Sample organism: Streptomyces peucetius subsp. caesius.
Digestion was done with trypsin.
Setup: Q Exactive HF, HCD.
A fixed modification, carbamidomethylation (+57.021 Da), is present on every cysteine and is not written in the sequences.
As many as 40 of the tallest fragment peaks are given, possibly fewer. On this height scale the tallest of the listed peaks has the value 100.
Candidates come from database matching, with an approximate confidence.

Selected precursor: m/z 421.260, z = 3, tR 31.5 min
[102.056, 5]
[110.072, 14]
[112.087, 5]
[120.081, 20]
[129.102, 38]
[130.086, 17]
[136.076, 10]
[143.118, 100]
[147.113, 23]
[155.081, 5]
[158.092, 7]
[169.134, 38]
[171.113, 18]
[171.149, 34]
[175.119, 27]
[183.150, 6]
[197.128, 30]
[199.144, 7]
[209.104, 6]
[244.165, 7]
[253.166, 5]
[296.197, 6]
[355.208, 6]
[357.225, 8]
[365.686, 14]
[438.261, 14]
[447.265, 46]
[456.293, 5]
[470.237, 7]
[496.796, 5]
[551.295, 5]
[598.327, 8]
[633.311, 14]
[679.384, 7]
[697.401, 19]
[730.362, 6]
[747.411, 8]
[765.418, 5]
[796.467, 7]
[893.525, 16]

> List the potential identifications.
* GLVVPVVKDAHK: very high

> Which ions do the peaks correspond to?
147.113 y1+
355.208 y3+
470.237 y4+
598.327 y5+
697.401 y6+
796.467 y7+
893.525 y8+
447.265 y8++
496.796 y9++
171.113 b2+
129.102 y1-H2O+
130.086 y1-NH3+
679.384 y6-H2O+
438.261 y8-H2O++
143.118 a2+
169.134 internal VP-CO
171.149 internal VV-CO
197.128 internal VP
199.144 internal VV
209.104 internal AH
296.197 internal VVP
110.072 imm. H

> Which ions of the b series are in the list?
b2.

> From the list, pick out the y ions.
y1, y3, y4, y5, y6, y7, y8 and y9.